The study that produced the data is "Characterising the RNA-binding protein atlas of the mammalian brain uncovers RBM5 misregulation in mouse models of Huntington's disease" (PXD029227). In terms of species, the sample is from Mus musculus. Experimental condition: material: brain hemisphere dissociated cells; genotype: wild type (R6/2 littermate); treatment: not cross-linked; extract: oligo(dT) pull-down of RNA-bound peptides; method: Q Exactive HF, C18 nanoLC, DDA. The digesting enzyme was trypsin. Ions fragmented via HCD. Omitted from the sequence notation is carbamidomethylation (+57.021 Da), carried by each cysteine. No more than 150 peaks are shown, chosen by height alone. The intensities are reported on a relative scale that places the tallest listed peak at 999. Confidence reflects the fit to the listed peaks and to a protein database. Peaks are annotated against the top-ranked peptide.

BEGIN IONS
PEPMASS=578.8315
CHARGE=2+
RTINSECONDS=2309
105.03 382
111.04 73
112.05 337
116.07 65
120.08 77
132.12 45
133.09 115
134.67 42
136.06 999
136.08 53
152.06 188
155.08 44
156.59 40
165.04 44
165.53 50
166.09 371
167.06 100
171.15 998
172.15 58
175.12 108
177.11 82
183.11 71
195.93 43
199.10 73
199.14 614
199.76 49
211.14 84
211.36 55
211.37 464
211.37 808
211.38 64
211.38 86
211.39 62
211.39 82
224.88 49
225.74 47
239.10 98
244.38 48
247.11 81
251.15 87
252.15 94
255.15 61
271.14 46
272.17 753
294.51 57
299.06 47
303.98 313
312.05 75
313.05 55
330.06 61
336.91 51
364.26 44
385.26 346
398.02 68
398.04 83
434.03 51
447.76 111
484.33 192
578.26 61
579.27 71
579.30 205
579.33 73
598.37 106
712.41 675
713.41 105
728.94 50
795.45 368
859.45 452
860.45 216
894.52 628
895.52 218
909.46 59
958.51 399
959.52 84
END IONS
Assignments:
m/z 171.15: a2
m/z 172.15: a2 M+1
m/z 175.12: y1
m/z 199.14: b2
m/z 255.15: y2-NH3
m/z 272.17: y2
m/z 385.26: y3
m/z 484.33: y4
m/z 598.37: y5
m/z 712.41: y6
m/z 713.41: y6 M+1
m/z 795.45: y7-CH4SO
m/z 859.45: y7
m/z 860.45: y7 M+1
m/z 894.52: y8-CH4SO
m/z 895.52: y8-CH4SO M+1
m/z 958.51: y8
m/z 959.52: y8 M+1
Rank 1: VVVM[Oxidation]NNVLPR, 0.99
Molecular formula: C50H89N15O14S | Theoretical neutral mass: 1155.6434 Da | Backbone bonds with an ion: 8 of 9 | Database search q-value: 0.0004 | Protein: Phosphatidylinositol 4-phosphate 5-kinase type-1 gamma (Pip5k1c, O70161) | Residues: 235-244 | Neutral mass: 1155.648 Da | Order not fixed by the main ion series: none